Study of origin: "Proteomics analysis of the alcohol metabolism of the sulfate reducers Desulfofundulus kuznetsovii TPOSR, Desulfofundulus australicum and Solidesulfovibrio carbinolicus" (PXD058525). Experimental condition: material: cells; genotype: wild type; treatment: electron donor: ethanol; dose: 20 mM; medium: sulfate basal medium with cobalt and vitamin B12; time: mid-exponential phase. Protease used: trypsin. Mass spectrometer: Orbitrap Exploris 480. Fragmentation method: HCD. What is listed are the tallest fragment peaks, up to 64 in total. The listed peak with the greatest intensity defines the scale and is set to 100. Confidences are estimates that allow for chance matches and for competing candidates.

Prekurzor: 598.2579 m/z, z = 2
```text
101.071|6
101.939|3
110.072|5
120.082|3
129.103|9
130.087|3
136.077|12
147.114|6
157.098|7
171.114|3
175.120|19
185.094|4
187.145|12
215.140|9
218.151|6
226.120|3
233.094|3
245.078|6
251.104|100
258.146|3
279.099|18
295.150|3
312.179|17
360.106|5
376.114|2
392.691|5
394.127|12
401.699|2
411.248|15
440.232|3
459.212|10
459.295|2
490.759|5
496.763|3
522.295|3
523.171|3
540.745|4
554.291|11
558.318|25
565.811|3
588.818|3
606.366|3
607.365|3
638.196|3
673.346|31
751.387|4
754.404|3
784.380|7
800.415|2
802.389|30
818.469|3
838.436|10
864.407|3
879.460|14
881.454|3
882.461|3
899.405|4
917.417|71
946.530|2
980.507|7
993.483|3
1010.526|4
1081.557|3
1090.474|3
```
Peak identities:
mz,ion
175.120,y1+ +R
312.179,y2+ +H
411.248,y3+ +V
558.318,y4+ +F
673.346,y5+ +D
802.389,y6+ +E
401.699,y6++
917.417,y7+ +D
459.212,y7++
540.745,y8++ +Y
279.099,b2+ +DY
394.127,b3+ +D
523.171,b4+ +E
638.196,b5+ +D
295.150,y2-NH3+
784.380,y6-H2O+
392.691,y6-H2O++
899.405,y7-H2O+
376.114,b3-H2O+
251.104,a2+
245.078,int DE
360.106,int DED
110.072,H immonium
120.082,F immonium
136.077,Y immonium
Possible sequences: {"DYDEDFVHR": "secure"}
Formula: C52H70N14O19
Theoretical neutral mass: 1194.4942 Da
Matched intensity: 69%
Bond coverage: 8 of 8
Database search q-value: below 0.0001
Order not fixed by the main ion series: none